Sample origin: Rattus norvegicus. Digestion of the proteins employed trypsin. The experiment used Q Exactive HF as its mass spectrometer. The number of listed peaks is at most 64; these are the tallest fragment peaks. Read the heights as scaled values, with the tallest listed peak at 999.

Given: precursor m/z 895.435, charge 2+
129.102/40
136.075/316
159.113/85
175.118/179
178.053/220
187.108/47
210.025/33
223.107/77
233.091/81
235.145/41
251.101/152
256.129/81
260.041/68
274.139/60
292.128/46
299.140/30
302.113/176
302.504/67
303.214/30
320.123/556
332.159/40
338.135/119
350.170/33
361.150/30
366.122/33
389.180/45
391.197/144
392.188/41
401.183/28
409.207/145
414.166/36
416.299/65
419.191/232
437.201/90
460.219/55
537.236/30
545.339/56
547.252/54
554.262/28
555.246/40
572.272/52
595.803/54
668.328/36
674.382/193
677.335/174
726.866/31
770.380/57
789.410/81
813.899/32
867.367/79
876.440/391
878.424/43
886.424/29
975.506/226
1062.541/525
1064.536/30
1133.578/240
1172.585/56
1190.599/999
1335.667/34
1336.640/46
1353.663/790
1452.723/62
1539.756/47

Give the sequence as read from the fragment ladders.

Converting the precursor at m/z 895.435 (2+) to neutral mass gives 1788.855 Da.

In the y series, reading runs from the C-terminus and begins at water plus a proton (19.018):
y1 175.118: +156.100 = R
y2 303.214: +128.096 = K
y3 416.299: +113.085 = L/I
y4 545.339: +129.040 = E
y5 674.382: +129.043 = E
y6 789.410: +115.028 = D
y7 876.440: +87.030 = S
y8 975.506: +99.066 = V
y9 1062.541: +87.035 = S
y10 1133.578: +71.037 = A
y11 1190.599: +57.021 = G
y12 1353.663: +163.064 = Y
y13 1452.723: +99.060 = V
y14 1539.756: +87.033 = S
Interval from the last y ion to the full peptide (MH+): 250.11 = a gap that fits S + Y (order open)

In the b series, reading runs from the N-terminus and begins at a proton (1.007):
b2 251.101: +250.094 = a gap that fits S + Y (order open)
b3 338.135: +87.034 = S
b4 437.201: +99.066 = V

Partial sequence: [250.094 Da]SVYGASVSDEELKR. Mass does not tell L from I, so L stands for either.

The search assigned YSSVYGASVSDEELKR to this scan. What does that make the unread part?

Gap 250.094 -> YS (250.095)
Calculated mass 1788.853 Da; observed 1788.855 Da.

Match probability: 99%
Peak identities: 175.118 -> y1, 303.214 -> y2, 416.299 -> y3, 545.339 -> y4, 674.382 -> y5, 789.410 -> y6, 876.440 -> y7, 975.506 -> y8, 1062.541 -> y9, 1133.578 -> y10, 1190.599 -> y11, 595.803 -> y11^2, 1353.663 -> y12, 677.335 -> y12^2, 1452.723 -> y13, 726.866 -> y13^2, 1539.756 -> y14, 770.380 -> y14^2, 813.899 -> y15^2, 251.101 -> b2, 338.135 -> b3, 437.201 -> b4, 1172.585 -> y11-H2O, 1336.640 -> y12-NH3, 668.328 -> y12-H2O^2, 233.091 -> b2-H2O, 320.123 -> b3-H2O, 419.191 -> b4-H2O, 223.107 -> a2, 409.207 -> a4, 886.424 -> parent-H2O^2, 159.113 -> int SV-CO, 187.108 -> int SV, 256.129 -> int SSV-H2O, 274.139 -> int SSV, 292.128 -> int YGA, 332.159 -> int SVY-H2O, 350.170 -> int SVY, 391.197 -> int VYGA, 136.075 -> immonium Y